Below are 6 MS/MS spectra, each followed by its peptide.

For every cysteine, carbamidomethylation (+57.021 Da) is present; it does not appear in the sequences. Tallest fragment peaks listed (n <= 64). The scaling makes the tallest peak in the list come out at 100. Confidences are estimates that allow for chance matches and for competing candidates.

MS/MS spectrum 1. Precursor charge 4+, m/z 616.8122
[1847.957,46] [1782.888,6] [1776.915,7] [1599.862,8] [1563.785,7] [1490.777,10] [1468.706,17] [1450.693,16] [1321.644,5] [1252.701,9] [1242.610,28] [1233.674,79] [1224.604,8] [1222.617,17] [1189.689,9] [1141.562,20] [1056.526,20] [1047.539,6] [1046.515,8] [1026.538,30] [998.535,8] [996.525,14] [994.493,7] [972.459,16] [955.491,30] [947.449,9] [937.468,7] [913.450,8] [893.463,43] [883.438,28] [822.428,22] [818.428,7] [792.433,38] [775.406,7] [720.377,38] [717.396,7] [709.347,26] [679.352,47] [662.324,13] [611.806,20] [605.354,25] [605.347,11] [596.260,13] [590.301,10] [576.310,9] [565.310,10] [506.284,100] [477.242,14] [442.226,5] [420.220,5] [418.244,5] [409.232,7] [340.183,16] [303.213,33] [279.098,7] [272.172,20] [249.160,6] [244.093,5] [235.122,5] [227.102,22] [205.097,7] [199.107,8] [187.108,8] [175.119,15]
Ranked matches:
  FGTQRPPELDTPELYDVPHPR [99%]
Peaks accounted for: y1 175.119; b2 205.097; y2 272.172; y3 409.232; y7 2+ 442.226; y4 506.284; b5 590.301; y5 605.354; y10 2+ 611.806; y6 720.377; y7 883.438; b8 913.450; y8 996.525; a9 998.535; b9 1026.538; b10 1141.562; y10 1222.617; b11-H2O 1224.604; b11 1242.610; b12-H2O 1321.644; b13-H2O 1450.693; b13 1468.706; b14-H2O 1563.785

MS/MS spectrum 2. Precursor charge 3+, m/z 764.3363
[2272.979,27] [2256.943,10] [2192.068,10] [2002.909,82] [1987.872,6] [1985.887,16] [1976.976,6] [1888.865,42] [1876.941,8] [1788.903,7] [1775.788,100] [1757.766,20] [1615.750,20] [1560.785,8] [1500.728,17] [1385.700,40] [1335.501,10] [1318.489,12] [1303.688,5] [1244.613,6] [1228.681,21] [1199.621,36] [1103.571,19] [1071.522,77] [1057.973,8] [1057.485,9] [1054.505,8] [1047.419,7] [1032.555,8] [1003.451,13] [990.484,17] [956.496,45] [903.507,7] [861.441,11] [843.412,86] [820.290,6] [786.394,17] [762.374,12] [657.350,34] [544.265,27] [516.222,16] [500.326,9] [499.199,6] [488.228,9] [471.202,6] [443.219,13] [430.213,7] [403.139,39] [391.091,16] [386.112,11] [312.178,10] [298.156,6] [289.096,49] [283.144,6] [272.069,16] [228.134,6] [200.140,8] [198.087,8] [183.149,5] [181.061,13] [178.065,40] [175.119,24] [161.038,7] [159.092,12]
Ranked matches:
  CQNICDDWKDLGELTMHR [99%]
Peaks accounted for: imm W 159.092; y1 175.119; internal-NI-CO 200.140; internal-NI 228.134; b2-NH3 272.069; b2 289.096; y2 312.178; b3-NH3 386.112; internal-CDD 391.091; b3 403.139; y3 443.219; a4 488.228; b4-NH3 499.199; b4 516.222; y4 544.265; y5 657.350; y6 786.394; y7 843.412; y8 956.496; y9-NH3 1054.505; y9 1071.522; y10 1199.621; b10-NH3 1318.489; b10 1335.501; y11 1385.700; y12 1500.728; y13 1615.750; y14-H2O 1757.766; y14 1775.788; y15 1888.865; y16-NH3 1985.887; y16 2002.909

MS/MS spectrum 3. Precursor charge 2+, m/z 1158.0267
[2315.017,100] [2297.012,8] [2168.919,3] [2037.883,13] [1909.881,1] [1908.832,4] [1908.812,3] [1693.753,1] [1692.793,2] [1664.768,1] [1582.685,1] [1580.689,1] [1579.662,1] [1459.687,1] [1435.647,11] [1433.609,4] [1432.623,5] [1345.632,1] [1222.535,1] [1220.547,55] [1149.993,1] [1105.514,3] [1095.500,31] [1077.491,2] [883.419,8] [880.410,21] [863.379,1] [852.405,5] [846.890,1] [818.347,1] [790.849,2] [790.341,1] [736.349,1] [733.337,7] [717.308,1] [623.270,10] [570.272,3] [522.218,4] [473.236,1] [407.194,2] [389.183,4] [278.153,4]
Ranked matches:
  FREHYFPQDPDFITDEMK [99%]
Peaks accounted for: y2 278.153; y3-H2O 389.183; y3 407.194; internal-PDFI 473.236; y4 522.218; b4 570.272; y5 623.270; b5 733.337; y6 736.349; b12 2+ 790.341; b12 2+ M+1 790.849; b13 2+ 846.890; a6 852.405; b6-NH3 863.379; b6 880.410; y7 883.419; y9-H2O 1077.491; y9 1095.500; b8 1105.514; b9 1220.547; b11 1432.623; y12 1435.647; b12 1579.662; y13 1582.685; a13 1664.768; b13 1692.793; b15 1908.832; b16 2037.883; b17 2168.919; p 2315.017

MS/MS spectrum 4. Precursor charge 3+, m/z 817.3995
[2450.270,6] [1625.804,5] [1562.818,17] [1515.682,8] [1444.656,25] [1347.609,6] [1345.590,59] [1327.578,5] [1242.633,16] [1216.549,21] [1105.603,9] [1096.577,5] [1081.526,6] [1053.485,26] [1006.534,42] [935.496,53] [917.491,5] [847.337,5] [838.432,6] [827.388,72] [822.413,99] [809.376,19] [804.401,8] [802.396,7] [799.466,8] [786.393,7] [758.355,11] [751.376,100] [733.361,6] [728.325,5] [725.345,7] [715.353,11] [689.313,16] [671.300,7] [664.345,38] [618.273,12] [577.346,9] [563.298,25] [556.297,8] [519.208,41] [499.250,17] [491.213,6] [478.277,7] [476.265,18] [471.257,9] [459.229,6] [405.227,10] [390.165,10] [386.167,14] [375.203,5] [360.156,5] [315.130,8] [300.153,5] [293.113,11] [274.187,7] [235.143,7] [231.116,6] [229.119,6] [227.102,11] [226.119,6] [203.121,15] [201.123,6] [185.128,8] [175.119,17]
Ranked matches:
  AGADAIGDGVPEYEVALASTSAMVR [99%]
Peaks accounted for: y1 175.119; internal-AI 185.128; internal-EV-CO 201.123; internal-MV-CO 203.121; internal-PE 227.102; internal-EV 229.119; internal-MV 231.116; y2 274.187; internal-EY 293.113; internal-DAI 300.153; b4 315.130; b5 386.167; internal-PEY 390.165; y3 405.227; a6 471.257; y4 476.265; b6 499.250; internal-PEYE 519.208; y5 563.298; internal-PEYEV 618.273; y6 664.345; b8 671.300; internal-PEYEVA 689.313; b9 728.325; y7-H2O 733.361; y7 751.376; y8-H2O 804.401; b10-H2O 809.376; y8 822.413; b10 827.388; y9-H2O 917.491; y9 935.496; y10 1006.534; b12 1053.485; y11 1105.603; b13 1216.549; b14-H2O 1327.578; b14 1345.590; b15 1444.656; b16 1515.682

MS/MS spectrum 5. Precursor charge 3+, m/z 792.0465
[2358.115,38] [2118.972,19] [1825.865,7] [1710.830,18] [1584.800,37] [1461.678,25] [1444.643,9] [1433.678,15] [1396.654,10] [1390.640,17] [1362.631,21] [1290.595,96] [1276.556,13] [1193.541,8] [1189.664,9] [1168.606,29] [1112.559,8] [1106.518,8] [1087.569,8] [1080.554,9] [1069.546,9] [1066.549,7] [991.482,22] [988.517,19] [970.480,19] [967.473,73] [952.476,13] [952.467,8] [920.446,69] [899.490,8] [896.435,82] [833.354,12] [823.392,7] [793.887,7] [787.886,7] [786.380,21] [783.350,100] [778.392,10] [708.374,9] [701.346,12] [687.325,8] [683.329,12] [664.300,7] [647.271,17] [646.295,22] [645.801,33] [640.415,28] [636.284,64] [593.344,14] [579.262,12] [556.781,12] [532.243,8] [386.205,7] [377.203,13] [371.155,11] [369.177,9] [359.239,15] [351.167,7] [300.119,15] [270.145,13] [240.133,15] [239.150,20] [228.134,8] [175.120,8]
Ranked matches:
  QKEYDWKDSNLALFGSDTEK [99%]
Peaks accounted for: internal-NL 228.134; b2-H2O 239.150; b2-NH3 240.133; b3-NH3 369.177; y3 377.203; b3 386.205; b4-NH3 532.243; y5 579.262; y6 636.284; b5-NH3 647.271; b5 664.300; y7 783.350; p-NH3 3+ 786.380; b13-NH3 2+ 787.886; b6-NH3 833.354; y8 896.435; y9 967.473; y10 1080.554; b10-H2O 1276.556; b11-NH3 1390.640; y13 1396.654; b12-NH3 1461.678; y15 1710.830; y16 1825.865

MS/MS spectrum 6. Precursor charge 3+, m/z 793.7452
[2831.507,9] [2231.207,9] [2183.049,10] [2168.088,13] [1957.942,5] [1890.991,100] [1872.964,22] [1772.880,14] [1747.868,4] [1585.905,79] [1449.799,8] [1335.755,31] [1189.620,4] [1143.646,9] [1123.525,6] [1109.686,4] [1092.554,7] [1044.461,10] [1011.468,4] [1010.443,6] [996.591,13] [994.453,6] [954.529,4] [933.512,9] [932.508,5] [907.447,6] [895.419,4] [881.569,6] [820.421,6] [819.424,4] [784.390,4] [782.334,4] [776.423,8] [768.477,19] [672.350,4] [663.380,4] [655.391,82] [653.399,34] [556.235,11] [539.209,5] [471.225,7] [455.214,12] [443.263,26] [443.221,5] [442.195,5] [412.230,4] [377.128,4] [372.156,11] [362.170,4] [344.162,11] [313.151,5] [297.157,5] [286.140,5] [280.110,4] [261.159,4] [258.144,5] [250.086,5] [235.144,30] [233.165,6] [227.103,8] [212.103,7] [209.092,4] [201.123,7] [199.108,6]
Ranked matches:
  EPYVPNTENPELDILPTGRPK [90%]
Peaks accounted for: a2 199.108; b2-H2O 209.092; internal-PN 212.103; b2 227.103; internal-PNT 313.151; a3 362.170; b3-H2O 372.156; internal-PTGR 412.230; internal-PNTE 442.195; internal-PELD 455.214; b4-H2O 471.225; internal-PNTEN 556.235; y6 655.391; y7 768.477; y8 881.569; y9 996.591; b9 1044.461; y10 1109.686; b10-H2O 1123.525; y12 1335.755; y13 1449.799; y17-H2O 1872.964; y17 1890.991

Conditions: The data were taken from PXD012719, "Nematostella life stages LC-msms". Sample organism: Nematostella vectensis. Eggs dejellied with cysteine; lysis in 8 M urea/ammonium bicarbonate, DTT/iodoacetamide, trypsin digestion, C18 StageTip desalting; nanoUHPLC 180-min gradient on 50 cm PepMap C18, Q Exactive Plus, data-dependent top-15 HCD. enzyme=trypsin. Note that fragments of known charge are reported as if singly charged.